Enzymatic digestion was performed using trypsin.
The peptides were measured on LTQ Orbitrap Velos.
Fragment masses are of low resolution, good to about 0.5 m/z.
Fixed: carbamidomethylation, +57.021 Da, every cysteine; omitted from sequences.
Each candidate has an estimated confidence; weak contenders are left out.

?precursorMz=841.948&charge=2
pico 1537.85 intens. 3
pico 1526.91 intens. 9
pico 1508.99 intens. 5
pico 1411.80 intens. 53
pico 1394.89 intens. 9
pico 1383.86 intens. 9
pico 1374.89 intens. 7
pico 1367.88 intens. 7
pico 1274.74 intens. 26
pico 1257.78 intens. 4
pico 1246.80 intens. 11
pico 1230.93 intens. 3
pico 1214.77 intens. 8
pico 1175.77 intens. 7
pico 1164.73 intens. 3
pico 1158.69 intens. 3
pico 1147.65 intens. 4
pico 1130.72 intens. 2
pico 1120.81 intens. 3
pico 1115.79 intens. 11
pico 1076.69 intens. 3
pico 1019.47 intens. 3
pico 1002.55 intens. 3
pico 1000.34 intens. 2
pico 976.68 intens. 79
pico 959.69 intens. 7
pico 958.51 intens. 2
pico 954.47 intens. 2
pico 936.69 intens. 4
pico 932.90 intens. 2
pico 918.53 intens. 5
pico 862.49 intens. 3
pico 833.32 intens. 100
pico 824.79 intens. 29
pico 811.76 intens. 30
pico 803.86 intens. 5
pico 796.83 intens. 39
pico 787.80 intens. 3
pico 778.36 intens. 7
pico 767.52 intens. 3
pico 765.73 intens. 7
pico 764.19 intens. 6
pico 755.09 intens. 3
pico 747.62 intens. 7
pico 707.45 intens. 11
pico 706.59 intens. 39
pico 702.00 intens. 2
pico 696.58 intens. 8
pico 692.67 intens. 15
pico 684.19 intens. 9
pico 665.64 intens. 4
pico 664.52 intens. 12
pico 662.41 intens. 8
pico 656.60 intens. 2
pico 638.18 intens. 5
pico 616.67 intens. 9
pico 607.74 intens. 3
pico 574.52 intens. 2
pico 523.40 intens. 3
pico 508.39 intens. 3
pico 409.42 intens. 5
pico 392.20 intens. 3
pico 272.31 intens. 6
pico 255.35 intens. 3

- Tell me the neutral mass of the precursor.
  1681.881 Da, found by subtracting 1.00728 from the m/z and multiplying the difference by 2.

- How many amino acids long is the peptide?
  Its length is 14 residues.

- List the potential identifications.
    KYCVRPNTGVVHPR (confidence 99%)

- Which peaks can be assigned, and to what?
  272.31 [y2], 392.20 [y3-NH3], 409.42 [y3], 508.39 [y4], 523.40 [a4], 616.67 [y11++], 664.52 [y6], 665.64 [y6 isotope], 696.58 [y12++], 706.59 [b12++], 707.45 [b5], 747.62 [y7-H2O], 833.32 [prec-H2O++], 862.49 [y8-NH3], 918.53 [b7], 959.69 [y9-NH3], 976.68 [y9], 1002.55 [b8-NH3], 1019.47 [b8], 1076.69 [b9], 1115.79 [y10-NH3], 1147.65 [a10], 1158.69 [b10-NH3], 1175.77 [b10], 1214.77 [y11-NH3], 1246.80 [a11], 1257.78 [b11-NH3], 1274.74 [b11], 1374.89 [y12-NH3], 1383.86 [a12], 1394.89 [b12-NH3], 1411.80 [b12], 1508.99 [b13], 1537.85 [y13-NH3]

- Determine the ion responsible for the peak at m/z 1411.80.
  m/z 1411.80 represents b12, namely the first 12 residues (KYCVRPNTGVVH), charge 1+.

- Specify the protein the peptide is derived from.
  Vesicle-associated protein 1-2 (PVA12, Q9SHC8), residues 48 to 61.